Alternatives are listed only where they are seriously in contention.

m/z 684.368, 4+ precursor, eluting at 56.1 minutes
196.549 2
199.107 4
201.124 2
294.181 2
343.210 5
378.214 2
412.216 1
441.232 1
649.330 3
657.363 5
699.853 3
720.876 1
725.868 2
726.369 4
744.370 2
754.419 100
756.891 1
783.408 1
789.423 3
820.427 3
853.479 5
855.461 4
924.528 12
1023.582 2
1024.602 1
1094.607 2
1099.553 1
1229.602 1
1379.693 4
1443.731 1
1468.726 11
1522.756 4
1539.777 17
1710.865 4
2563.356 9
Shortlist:
1. TAPTIEWRPTLSDTAAVAVPGKEPAR (prob. 0.90)
Modified residues: none | Chemical formula: C121H196N34O38 | Calculated mass: 2733.4450 Da | Explained intensity: 70% | Cleavages seen: 8 of 25 | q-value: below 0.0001 | From protein: pH-response regulator protein palC (SMACR_04594, A0A8S8ZZ08) | Protein's organism: Sordaria macrospora | Stretches of unproven order: T1-D13, T14-A15, G21-E23, P24-R26
Fragment ions: {"y7": 754.419, "y9": 924.528, "b13": 1468.726, "y3": 343.210, "y8": 853.479, "y6": 657.363, "int PT": 199.107, "b13-NH3^2": 726.369, "y10": 1023.582, "b13-H2O^2": 725.868, "y11": 1094.607, "int LS": 201.124, "int PTIEWR": 783.408, "int PTIE": 441.232, "int PGKE": 412.216}

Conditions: The sample material stems from Sordaria macrospora. Cleaved with trypsin.